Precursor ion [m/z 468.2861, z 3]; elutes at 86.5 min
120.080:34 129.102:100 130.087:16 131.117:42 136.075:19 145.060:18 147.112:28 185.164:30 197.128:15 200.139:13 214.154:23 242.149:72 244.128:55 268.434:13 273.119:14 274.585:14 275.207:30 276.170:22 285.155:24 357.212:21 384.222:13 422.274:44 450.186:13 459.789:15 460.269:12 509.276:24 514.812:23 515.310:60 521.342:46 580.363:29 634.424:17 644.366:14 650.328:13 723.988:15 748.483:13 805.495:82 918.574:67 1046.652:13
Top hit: SGVLQLGNIVFKK, probability 99%
Mods: none | Formula: C65H111N17O17 | Theoretical neutral mass: 1401.8344 Da | Explained intensity: 73% | Bonds covered: 10 of 12 | From protein: Myosin-9 (MYH9, P35579) | Position in protein: 344-356 | Species: Homo sapiens | Stretches of unproven order: S1-G2, G7-N8
Assignments: imm F 120.080, y1-H2O 129.102, y1-NH3 130.087, b2 145.060, y1 147.112, internal LQ-CO 214.154, internal LQ 242.149, b3 244.128, y2 275.207, internal FK 276.170, internal LGN 285.155, b4 357.212, internal GNIV 384.222, y3 422.274, y8 2+ 459.789, y9-NH3 2+ 515.310, y4 521.342, y10 2+ 580.363, y5 634.424, y7 805.495, y8 918.574

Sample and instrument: Origin (species): Homo sapiens. Recorded for this sample: material: L-PRF conditioned medium; extract: conditioned medium, 3 kDa ultrafiltration. The proteins had been digested by trypsin. Instrument used: LTQ Orbitrap Elite. Fragmentation used: HCD.